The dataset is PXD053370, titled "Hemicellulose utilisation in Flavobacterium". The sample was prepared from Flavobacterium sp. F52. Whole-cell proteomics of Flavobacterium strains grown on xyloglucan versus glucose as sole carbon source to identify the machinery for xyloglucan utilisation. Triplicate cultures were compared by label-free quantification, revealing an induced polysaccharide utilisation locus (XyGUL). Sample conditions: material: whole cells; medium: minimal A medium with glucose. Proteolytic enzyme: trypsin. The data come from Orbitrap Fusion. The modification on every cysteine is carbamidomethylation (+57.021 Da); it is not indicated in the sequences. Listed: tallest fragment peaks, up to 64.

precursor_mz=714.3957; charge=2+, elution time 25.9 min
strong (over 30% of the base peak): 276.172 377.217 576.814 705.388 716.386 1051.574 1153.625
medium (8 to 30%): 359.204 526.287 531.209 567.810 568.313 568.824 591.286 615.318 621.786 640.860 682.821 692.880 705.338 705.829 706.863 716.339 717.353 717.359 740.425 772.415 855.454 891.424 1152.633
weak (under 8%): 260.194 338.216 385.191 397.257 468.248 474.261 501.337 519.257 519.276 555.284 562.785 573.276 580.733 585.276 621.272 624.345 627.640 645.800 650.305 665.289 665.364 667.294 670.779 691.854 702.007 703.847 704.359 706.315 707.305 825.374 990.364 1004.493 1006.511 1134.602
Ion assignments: y_2 260.194; y_3 397.257; y_6 740.425; y_7 855.454; y_9 1051.574; y_9²⁺ 526.287; y_10 1152.633; y_10²⁺ 576.814; y_11²⁺ 640.860; b_2 276.172; b_3 377.217; y_10-H2O 1134.602; y_10-H2O²⁺ 567.810; b_3-H2O 359.204; parent-H2O²⁺ 705.388; y_10-H2O²⁺ M+1 568.313
Possible sequences:
- FKTPVDETLHLK, probability 99%
PTMs: none | Chemical formula: C66H106N16O19 | Calculated monoisotopic mass: 1426.7820 Da | Precursor error: -3.6 ppm | Matched intensity: 49% | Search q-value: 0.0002 | Residues whose order the peaks leave open: P4-V5, E7-L9, L11-K12